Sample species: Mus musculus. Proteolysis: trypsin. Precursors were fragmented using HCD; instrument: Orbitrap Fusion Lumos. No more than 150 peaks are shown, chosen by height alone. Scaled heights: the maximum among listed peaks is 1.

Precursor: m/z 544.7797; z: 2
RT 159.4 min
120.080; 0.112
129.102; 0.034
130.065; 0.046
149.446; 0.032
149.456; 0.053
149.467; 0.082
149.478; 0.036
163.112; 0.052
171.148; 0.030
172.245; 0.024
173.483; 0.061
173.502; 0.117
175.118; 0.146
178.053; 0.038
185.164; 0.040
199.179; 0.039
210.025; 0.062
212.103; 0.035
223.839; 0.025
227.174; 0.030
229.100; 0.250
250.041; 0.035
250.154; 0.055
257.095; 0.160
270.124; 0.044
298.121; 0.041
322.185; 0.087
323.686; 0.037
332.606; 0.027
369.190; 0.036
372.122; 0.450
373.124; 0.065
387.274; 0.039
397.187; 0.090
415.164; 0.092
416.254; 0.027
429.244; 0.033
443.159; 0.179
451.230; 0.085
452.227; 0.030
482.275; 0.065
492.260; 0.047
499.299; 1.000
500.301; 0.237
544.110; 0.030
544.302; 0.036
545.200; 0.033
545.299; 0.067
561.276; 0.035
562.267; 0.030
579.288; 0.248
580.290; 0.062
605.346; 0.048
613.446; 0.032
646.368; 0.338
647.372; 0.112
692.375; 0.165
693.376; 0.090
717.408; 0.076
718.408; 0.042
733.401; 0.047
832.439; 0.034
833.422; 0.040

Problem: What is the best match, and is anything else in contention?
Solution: (pyro)-QWVIQEFR
Conf.: high, 99%
Runners-up: none close

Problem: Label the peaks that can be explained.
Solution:
175.118	y1
322.185	y2
451.230	y3
579.288	y4
692.375	y5
298.121	b2
397.187	b3
561.276	y4-H2O
562.267	y4-NH3
492.260	b4-H2O
270.124	a2
369.190	a3
120.080	immonium F
580.290	y4 isotope
693.376	y5 isotope

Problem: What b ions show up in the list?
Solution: b2 and b3.